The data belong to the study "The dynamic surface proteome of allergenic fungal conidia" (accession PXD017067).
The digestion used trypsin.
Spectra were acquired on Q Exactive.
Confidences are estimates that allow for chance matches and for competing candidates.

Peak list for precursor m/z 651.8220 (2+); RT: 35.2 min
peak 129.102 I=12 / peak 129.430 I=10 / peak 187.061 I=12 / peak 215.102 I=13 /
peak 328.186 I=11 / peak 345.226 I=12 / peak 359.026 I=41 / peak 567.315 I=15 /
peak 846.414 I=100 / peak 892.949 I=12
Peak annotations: y3 at 345.226, y8 at 846.414, b2 at 215.102, b3 at 328.186
Suggested sequence: VDLEPGTMDAVR (strong, 85%)
Molecular formula: C54H91N15O20S; Theoretical neutral mass: 1301.6286 Da; Share of listed intensity explained: 57%; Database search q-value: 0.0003; Peptide ends: one end was not made by the enzyme; Order not shown by the fragments: V1-D2, P5-D9, A10-R12